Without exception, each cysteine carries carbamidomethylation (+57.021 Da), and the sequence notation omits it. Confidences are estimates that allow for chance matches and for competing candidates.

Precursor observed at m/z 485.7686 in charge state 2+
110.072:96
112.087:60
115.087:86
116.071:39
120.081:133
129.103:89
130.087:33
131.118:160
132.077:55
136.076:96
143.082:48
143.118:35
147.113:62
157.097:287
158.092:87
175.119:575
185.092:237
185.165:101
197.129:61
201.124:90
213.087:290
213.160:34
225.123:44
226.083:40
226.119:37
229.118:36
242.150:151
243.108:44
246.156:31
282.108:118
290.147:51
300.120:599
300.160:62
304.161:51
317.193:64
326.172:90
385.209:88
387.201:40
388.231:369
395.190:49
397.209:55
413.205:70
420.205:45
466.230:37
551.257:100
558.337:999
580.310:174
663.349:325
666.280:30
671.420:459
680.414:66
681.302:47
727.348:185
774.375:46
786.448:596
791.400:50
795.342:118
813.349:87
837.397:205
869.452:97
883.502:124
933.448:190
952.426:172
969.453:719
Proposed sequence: SPDLAVAAAR (99%)
Mods: none | Bond coverage: 8 of 9 | Protein match: Protein phosphatase 2C, putative (Tb06.28P18.780, Q585N1) | Residues: 242-251 | Organism: Trypanosoma brucei
Explained peaks:
112.087,imm R-NH3
115.087,internal-AA-CO
143.082,internal-AA
157.097,a2
158.092,y1-NH3
175.119,y1
185.092,b2
201.124,internal-DL-CO
213.087,internal-PD
229.118,internal-DL
242.150,internal-AVA
246.156,y2
282.108,b3-H2O
300.120,b3
317.193,y3
326.172,internal-PDL
385.209,a4
388.231,y4
395.190,b4-H2O
397.209,internal-PDLA
413.205,b4
466.230,b5-H2O
558.337,y6
671.420,y7
786.448,y8
883.502,y9

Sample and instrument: organism=Trypanosoma brucei. Experimental condition: material: cells; time: bloodstream form. The protease used was trypsin. Measured on Q Exactive. These are deconvoluted peaks, so an ion of higher charge, the precursor included, can appear at its 1+ m/z.